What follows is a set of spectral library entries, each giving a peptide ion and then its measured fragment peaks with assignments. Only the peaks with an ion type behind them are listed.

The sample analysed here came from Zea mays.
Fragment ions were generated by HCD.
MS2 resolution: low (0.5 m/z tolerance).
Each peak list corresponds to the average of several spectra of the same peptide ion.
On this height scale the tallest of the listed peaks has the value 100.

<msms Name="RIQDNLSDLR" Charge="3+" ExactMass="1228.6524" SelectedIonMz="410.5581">
<m_z>157.10 175.17 242.20 270.26 288.28 359.28 370.41 398.32 403.32 490.34 491.31 496.37 513.37 514.32 603.41 610.41 627.42 628.45</m_z>
<relInt>12 27 13 26 100 4 6 23 18 27 4 10 48 11 6 10 43 10</relInt>
<assignment>"y1-H2O+" "y1+" "a2+" "b2+" "y2+" "y6++" "a3+" "b3+" "y3+" "y4+" "y4+ isotope" "b4-NH3+" "b4+" "b4+ isotope" "y5+" "b5-NH3+" "b5+" "b5+ isotope"</assignment>
</msms>
Est. probability: 99%

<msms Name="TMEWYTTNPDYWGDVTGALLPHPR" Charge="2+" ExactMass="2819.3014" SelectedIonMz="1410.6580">
<m_z>136.02 159.18 175.14 205.17 233.16 272.25 362.23 489.37 506.36 507.42 548.33 619.46 732.52 794.46 860.52 961.60 962.77 1060.84 1061.85 1232.80 1233.81 1418.91 1419.92 1581.82 1793.99 1795.06</m_z>
<relInt>17 22 14 16 18 30 27 12 100 27 22 36 17 17 20 21 12 46 27 63 29 31 21 22 71 48</relInt>
<assignment>"Imm-Y" "Imm-W" "y1+" "a2+" "b2+" "y2+" "b3+" "y4-NH3+" "y4+" "y4+ isotope" "b4+" "y5+" "y6+" "b6-H2O+" "y8+" "y9+" "y9+ isotope" "y10+" "y10+ isotope" "y12+" "y12+ isotope" "y13+" "y13+ isotope" "y14+" "y16+" "y16+ isotope"</assignment>
</msms>
Est. probability: 99%

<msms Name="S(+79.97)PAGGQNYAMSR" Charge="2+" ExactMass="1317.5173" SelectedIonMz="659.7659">
<m_z>175.14 265.09 611.01 627.32 741.38 869.43 966.44 983.48 984.48 1054.50</m_z>
<relInt>14 11 39 20 18 6 7 100 26 14</relInt>
<assignment>"y1+" "b2+" "precursor-H3PO4++" "y5+" "y6+" "y7+" "y9-NH3+" "y9+" "y9+ isotope" "y10+"</assignment>
</msms>
Est. probability: 99%

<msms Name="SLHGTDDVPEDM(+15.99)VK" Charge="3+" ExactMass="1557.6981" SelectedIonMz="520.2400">
<m_z>129.12 147.16 320.16 338.06 367.65 393.18 395.25 496.18 508.05 526.12 637.23 638.26 708.18 726.23 727.22 734.29 735.30 825.30</m_z>
<relInt>14 16 16 27 100 10 9 14 19 36 27 9 12 81 37 68 18 16</relInt>
<assignment>"y1-H2O+" "y1+" "b3-H2O+" "b3+" "y6++" "y3+" "b4+" "b5+" "y4+" "b10++" "y5+" "y5+ isotope" "b7-H2O+" "b7+" "b7+ isotope" "y6+" "y6+ isotope" "b8+"</assignment>
</msms>
Est. probability: 99%